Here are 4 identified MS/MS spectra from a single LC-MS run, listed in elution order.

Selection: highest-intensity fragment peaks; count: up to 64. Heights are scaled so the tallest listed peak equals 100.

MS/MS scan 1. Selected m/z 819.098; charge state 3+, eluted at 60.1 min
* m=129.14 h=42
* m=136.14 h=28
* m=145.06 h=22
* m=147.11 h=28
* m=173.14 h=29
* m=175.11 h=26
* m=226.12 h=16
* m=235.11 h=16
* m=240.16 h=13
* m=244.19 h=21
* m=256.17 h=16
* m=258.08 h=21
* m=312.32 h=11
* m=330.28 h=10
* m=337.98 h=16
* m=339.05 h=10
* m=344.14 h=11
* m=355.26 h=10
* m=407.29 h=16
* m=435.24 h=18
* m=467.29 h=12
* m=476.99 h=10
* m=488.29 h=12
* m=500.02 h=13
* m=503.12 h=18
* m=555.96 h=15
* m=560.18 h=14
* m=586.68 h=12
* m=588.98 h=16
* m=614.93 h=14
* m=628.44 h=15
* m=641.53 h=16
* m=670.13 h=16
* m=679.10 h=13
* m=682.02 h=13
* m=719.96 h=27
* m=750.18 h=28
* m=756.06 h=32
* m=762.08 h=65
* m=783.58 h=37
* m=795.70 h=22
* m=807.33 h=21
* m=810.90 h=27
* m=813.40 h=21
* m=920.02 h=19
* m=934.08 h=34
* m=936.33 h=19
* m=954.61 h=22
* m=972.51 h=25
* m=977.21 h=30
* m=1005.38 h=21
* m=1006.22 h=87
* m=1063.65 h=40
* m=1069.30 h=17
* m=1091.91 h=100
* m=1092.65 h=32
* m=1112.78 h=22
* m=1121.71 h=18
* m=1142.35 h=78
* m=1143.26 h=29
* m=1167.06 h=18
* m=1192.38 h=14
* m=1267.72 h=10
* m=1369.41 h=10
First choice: ATTGDGSSILDRAVIEHNLLSASK
Conf.: very likely
Bond coverage: 8 of 23
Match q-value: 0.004
Peak labels:
* m=129.14 h=42 = y1-H2O
* m=136.14 h=28 = ?
* m=145.06 h=22 = a2
* m=147.11 h=28 = y1
* m=173.14 h=29 = b2
* m=175.11 h=26 = ?
* m=226.12 h=16 = ?
* m=235.11 h=16 = ?
* m=240.16 h=13 = ?
* m=244.19 h=21 = ?
* m=256.17 h=16 = b3-H2O
* m=258.08 h=21 = ?
* m=312.32 h=11 = ?
* m=330.28 h=10 = ?
* m=337.98 h=16 = ?
* m=339.05 h=10 = ?
* m=344.14 h=11 = ?
* m=355.26 h=10 = ?
* m=407.29 h=16 = ?
* m=435.24 h=18 = y8²⁺
* m=467.29 h=12 = ?
* m=476.99 h=10 = ?
* m=488.29 h=12 = y5-NH3
* m=500.02 h=13 = y9²⁺
* m=503.12 h=18 = b6
* m=555.96 h=15 = ?
* m=560.18 h=14 = ?
* m=586.68 h=12 = ?
* m=588.98 h=16 = ?
* m=614.93 h=14 = ?
* m=628.44 h=15 = ?
* m=641.53 h=16 = y12²⁺
* m=670.13 h=16 = ?
* m=679.10 h=13 = ?
* m=682.02 h=13 = ?
* m=719.96 h=27 = ?
* m=750.18 h=28 = ?
* m=756.06 h=32 = ?
* m=762.08 h=65 = y22³⁺
* m=783.58 h=37 = ?
* m=795.70 h=22 = y23³⁺
* m=807.33 h=21 = ?
* m=810.90 h=27 = ?
* m=813.40 h=21 = p-H2O³⁺
* m=920.02 h=19 = ?
* m=934.08 h=34 = ?
* m=936.33 h=19 = ?
* m=954.61 h=22 = ?
* m=972.51 h=25 = ?
* m=977.21 h=30 = y18²⁺
* m=1005.38 h=21 = ?
* m=1006.22 h=87 = ?
* m=1063.65 h=40 = ?
* m=1069.30 h=17 = ?
* m=1091.91 h=100 = y21²⁺
* m=1092.65 h=32 = ?
* m=1112.78 h=22 = ?
* m=1121.71 h=18 = ?
* m=1142.35 h=78 = y22²⁺
* m=1143.26 h=29 = ?
* m=1167.06 h=18 = ?
* m=1192.38 h=14 = ?
* m=1267.72 h=10 = ?
* m=1369.41 h=10 = ?

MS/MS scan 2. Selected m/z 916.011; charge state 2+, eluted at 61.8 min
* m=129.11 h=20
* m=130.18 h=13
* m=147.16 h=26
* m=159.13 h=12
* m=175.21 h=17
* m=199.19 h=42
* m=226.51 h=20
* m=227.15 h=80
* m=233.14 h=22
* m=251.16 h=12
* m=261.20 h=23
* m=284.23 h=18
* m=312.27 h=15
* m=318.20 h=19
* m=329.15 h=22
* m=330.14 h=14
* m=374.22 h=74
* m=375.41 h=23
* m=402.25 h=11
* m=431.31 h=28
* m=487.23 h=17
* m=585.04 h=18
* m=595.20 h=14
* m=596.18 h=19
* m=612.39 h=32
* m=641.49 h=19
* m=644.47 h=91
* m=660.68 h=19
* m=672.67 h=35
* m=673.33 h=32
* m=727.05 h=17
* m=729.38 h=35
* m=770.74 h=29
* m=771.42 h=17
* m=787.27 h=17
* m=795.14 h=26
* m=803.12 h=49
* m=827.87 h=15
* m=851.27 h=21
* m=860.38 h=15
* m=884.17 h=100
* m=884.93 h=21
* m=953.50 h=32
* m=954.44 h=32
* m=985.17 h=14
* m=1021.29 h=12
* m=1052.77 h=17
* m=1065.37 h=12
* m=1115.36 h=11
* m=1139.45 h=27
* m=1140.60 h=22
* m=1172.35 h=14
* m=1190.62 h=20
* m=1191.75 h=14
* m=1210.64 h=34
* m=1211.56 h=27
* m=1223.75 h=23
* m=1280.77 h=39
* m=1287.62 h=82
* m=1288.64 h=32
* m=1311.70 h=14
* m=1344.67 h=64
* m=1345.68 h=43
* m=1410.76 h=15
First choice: IIFIGPPSSAIRDM(ox)GIK
Conf.: very likely
Bond coverage: 6 of 16
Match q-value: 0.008
Peak labels:
* m=129.11 h=20 = y1-H2O
* m=130.18 h=13 = ?
* m=147.16 h=26 = y1
* m=159.13 h=12 = ?
* m=175.21 h=17 = ?
* m=199.19 h=42 = a2
* m=226.51 h=20 = ?
* m=227.15 h=80 = b2
* m=233.14 h=22 = ?
* m=251.16 h=12 = ?
* m=261.20 h=23 = ?
* m=284.23 h=18 = ?
* m=312.27 h=15 = ?
* m=318.20 h=19 = ?
* m=329.15 h=22 = ?
* m=330.14 h=14 = ?
* m=374.22 h=74 = b3
* m=375.41 h=23 = b3 13C
* m=402.25 h=11 = ?
* m=431.31 h=28 = ?
* m=487.23 h=17 = b4
* m=585.04 h=18 = ?
* m=595.20 h=14 = ?
* m=596.18 h=19 = ?
* m=612.39 h=32 = ?
* m=641.49 h=19 = b6
* m=644.47 h=91 = y12²⁺
* m=660.68 h=19 = ?
* m=672.67 h=35 = y13²⁺
* m=673.33 h=32 = ?
* m=727.05 h=17 = ?
* m=729.38 h=35 = y14²⁺
* m=770.74 h=29 = ?
* m=771.42 h=17 = ?
* m=787.27 h=17 = ?
* m=795.14 h=26 = ?
* m=803.12 h=49 = y15²⁺
* m=827.87 h=15 = ?
* m=851.27 h=21 = ?
* m=860.38 h=15 = ?
* m=884.17 h=100 = ?
* m=884.93 h=21 = ?
* m=953.50 h=32 = ?
* m=954.44 h=32 = ?
* m=985.17 h=14 = ?
* m=1021.29 h=12 = ?
* m=1052.77 h=17 = ?
* m=1065.37 h=12 = ?
* m=1115.36 h=11 = ?
* m=1139.45 h=27 = ?
* m=1140.60 h=22 = ?
* m=1172.35 h=14 = ?
* m=1190.62 h=20 = y11
* m=1191.75 h=14 = y11 13C
* m=1210.64 h=34 = ?
* m=1211.56 h=27 = ?
* m=1223.75 h=23 = ?
* m=1280.77 h=39 = ?
* m=1287.62 h=82 = y12
* m=1288.64 h=32 = y12 13C
* m=1311.70 h=14 = ?
* m=1344.67 h=64 = y13
* m=1345.68 h=43 = y13 13C
* m=1410.76 h=15 = ?

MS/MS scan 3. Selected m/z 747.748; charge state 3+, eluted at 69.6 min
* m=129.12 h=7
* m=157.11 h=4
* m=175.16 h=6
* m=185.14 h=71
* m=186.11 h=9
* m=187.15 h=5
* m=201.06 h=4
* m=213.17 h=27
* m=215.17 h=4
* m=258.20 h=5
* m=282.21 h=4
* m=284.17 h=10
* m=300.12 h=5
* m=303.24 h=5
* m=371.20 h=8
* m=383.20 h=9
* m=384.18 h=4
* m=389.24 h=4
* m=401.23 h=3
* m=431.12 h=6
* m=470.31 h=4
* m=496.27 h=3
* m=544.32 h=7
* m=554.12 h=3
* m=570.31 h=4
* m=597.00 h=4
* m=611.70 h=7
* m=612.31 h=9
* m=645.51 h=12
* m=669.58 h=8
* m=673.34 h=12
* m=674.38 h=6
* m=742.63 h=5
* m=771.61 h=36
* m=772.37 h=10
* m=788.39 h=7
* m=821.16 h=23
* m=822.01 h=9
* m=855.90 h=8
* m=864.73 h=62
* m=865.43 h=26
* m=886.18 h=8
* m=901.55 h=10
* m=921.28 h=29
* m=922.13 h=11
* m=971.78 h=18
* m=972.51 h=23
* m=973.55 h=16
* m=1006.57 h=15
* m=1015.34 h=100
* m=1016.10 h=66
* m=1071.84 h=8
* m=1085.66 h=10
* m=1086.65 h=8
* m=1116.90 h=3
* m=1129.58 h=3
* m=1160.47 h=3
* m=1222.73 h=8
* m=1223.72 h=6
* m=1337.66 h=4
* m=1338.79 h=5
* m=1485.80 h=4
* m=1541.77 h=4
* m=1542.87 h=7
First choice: VISTLSVGFDHLALDEIKQR
Conf.: near certain
Bond coverage: 17 of 19
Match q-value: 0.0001
Peak labels:
* m=129.12 h=7 = ?
* m=157.11 h=4 = y1-H2O
* m=175.16 h=6 = y1
* m=185.14 h=71 = a2
* m=186.11 h=9 = ?
* m=187.15 h=5 = ?
* m=201.06 h=4 = ?
* m=213.17 h=27 = b2
* m=215.17 h=4 = ?
* m=258.20 h=5 = ?
* m=282.21 h=4 = b3-H2O
* m=284.17 h=10 = ?
* m=300.12 h=5 = b3
* m=303.24 h=5 = y2
* m=371.20 h=8 = ?
* m=383.20 h=9 = b4-H2O
* m=384.18 h=4 = ?
* m=389.24 h=4 = ?
* m=401.23 h=3 = b4
* m=431.12 h=6 = ?
* m=470.31 h=4 = ?
* m=496.27 h=3 = ?
* m=544.32 h=7 = y4
* m=554.12 h=3 = ?
* m=570.31 h=4 = ?
* m=597.00 h=4 = ?
* m=611.70 h=7 = ?
* m=612.31 h=9 = y10²⁺
* m=645.51 h=12 = ?
* m=669.58 h=8 = y11²⁺
* m=673.34 h=12 = y5
* m=674.38 h=6 = y5 13C
* m=742.63 h=5 = ?
* m=771.61 h=36 = y13²⁺
* m=772.37 h=10 = ?
* m=788.39 h=7 = y6
* m=821.16 h=23 = y14²⁺
* m=822.01 h=9 = ?
* m=855.90 h=8 = ?
* m=864.73 h=62 = y15²⁺
* m=865.43 h=26 = ?
* m=886.18 h=8 = ?
* m=901.55 h=10 = y7
* m=921.28 h=29 = y16²⁺
* m=922.13 h=11 = ?
* m=971.78 h=18 = y17²⁺
* m=972.51 h=23 = y8
* m=973.55 h=16 = y8 13C
* m=1006.57 h=15 = ?
* m=1015.34 h=100 = y18²⁺
* m=1016.10 h=66 = ?
* m=1071.84 h=8 = y19²⁺
* m=1085.66 h=10 = y9
* m=1086.65 h=8 = y9 13C
* m=1116.90 h=3 = ?
* m=1129.58 h=3 = ?
* m=1160.47 h=3 = ?
* m=1222.73 h=8 = y10
* m=1223.72 h=6 = y10 13C
* m=1337.66 h=4 = y11
* m=1338.79 h=5 = ?
* m=1485.80 h=4 = ?
* m=1541.77 h=4 = y13
* m=1542.87 h=7 = ?

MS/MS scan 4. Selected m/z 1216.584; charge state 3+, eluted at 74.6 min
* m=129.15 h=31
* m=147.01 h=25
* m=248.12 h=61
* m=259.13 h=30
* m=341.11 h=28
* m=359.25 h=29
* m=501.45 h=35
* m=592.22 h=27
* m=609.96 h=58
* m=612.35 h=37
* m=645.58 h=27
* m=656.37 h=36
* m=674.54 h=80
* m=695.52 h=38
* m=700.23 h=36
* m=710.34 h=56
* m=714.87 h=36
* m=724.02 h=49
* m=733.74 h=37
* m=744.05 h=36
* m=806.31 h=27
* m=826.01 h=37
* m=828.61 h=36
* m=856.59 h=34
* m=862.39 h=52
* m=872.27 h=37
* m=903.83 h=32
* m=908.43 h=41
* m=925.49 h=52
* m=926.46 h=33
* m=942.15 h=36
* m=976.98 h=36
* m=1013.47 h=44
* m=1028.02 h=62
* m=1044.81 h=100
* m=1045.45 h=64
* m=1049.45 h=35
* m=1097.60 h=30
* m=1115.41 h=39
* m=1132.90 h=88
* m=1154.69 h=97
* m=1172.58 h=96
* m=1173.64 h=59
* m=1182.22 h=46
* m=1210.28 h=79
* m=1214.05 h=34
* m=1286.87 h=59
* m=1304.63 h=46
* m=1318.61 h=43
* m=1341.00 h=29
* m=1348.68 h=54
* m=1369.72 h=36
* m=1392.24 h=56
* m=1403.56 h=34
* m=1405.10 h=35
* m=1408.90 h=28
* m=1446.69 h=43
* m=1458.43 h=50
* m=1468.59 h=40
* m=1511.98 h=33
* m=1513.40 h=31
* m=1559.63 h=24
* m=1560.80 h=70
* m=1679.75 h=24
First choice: VGGNRQSAGDFEEVLNSAANASATEPLTEKNLETQ
Conf.: very likely
Bond coverage: 9 of 34
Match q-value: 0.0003
Peak labels:
* m=129.15 h=31 = a2 or y1-H2O
* m=147.01 h=25 = y1
* m=248.12 h=61 = y2
* m=259.13 h=30 = ?
* m=341.11 h=28 = b7-H2O²⁺
* m=359.25 h=29 = y3-H2O
* m=501.45 h=35 = ?
* m=592.22 h=27 = ?
* m=609.96 h=58 = b12²⁺
* m=612.35 h=37 = b6
* m=645.58 h=27 = ?
* m=656.37 h=36 = ?
* m=674.54 h=80 = b13²⁺
* m=695.52 h=38 = ?
* m=700.23 h=36 = ?
* m=710.34 h=56 = ?
* m=714.87 h=36 = ?
* m=724.02 h=49 = b14²⁺
* m=733.74 h=37 = ?
* m=744.05 h=36 = ?
* m=806.31 h=27 = ?
* m=826.01 h=37 = ?
* m=828.61 h=36 = ?
* m=856.59 h=34 = ?
* m=862.39 h=52 = ?
* m=872.27 h=37 = ?
* m=903.83 h=32 = ?
* m=908.43 h=41 = ?
* m=925.49 h=52 = ?
* m=926.46 h=33 = ?
* m=942.15 h=36 = ?
* m=976.98 h=36 = ?
* m=1013.47 h=44 = ?
* m=1028.02 h=62 = ?
* m=1044.81 h=100 = ?
* m=1045.45 h=64 = y20²⁺
* m=1049.45 h=35 = ?
* m=1097.60 h=30 = ?
* m=1115.41 h=39 = ?
* m=1132.90 h=88 = ?
* m=1154.69 h=97 = ?
* m=1172.58 h=96 = y10
* m=1173.64 h=59 = y10 13C
* m=1182.22 h=46 = ?
* m=1210.28 h=79 = ?
* m=1214.05 h=34 = ?
* m=1286.87 h=59 = ?
* m=1304.63 h=46 = ?
* m=1318.61 h=43 = ?
* m=1341.00 h=29 = ?
* m=1348.68 h=54 = ?
* m=1369.72 h=36 = ?
* m=1392.24 h=56 = ?
* m=1403.56 h=34 = ?
* m=1405.10 h=35 = ?
* m=1408.90 h=28 = ?
* m=1446.69 h=43 = b14
* m=1458.43 h=50 = ?
* m=1468.59 h=40 = ?
* m=1511.98 h=33 = ?
* m=1513.40 h=31 = ?
* m=1559.63 h=24 = b15
* m=1560.80 h=70 = y14
* m=1679.75 h=24 = ?

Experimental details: This sample is of Xenopus laevis origin. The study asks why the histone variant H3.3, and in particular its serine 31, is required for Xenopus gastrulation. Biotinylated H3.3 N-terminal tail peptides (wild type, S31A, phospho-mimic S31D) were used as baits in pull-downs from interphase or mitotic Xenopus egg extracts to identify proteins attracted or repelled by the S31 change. Conditions of this sample: material: egg extract; extract: biotinylated H3.3 N-terminal tail peptide pull-down, streptavidin beads. For digestion, trypsin was used. The peptide ions were fragmented by HCD; the mass spectrometer was Orbitrap Fusion. Fragment tolerance: 0.5 m/z.